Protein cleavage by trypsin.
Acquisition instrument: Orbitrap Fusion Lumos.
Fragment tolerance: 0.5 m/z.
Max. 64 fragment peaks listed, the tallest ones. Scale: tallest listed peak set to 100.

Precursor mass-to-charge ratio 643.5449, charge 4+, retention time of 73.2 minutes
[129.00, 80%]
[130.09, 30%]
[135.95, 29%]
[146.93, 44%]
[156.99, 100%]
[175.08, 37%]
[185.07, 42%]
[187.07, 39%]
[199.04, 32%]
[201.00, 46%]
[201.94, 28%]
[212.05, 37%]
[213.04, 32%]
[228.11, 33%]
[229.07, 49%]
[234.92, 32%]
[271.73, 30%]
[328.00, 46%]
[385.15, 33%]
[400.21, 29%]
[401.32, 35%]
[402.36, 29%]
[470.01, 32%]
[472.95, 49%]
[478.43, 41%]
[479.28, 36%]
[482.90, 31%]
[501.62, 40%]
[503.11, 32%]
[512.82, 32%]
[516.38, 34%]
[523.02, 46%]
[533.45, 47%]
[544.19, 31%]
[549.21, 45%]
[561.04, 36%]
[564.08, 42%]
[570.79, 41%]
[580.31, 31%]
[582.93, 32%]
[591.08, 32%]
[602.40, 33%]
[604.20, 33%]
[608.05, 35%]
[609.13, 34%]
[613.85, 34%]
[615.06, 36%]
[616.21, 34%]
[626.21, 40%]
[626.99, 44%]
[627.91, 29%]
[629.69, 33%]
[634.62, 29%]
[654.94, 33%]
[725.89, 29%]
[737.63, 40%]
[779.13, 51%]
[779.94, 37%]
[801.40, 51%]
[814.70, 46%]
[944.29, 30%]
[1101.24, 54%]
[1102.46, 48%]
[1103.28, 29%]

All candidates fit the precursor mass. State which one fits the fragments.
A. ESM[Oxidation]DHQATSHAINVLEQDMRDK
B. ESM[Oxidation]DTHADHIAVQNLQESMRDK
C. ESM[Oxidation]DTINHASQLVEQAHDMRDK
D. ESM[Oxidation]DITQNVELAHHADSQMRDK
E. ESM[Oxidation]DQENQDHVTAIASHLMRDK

C; ESM[Oxidation]DTINHASQLVEQAHDMRDK.

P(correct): 99%
Ions assigned: {"y6": 801.40, "y13^2+": 779.13, "b8^2+": 472.95, "y14^2+ or y21^3+": 814.70, "y4": 549.21, "y1": 146.93, "b5": 580.31, "b8": 944.29, "y3-H2O": 400.21}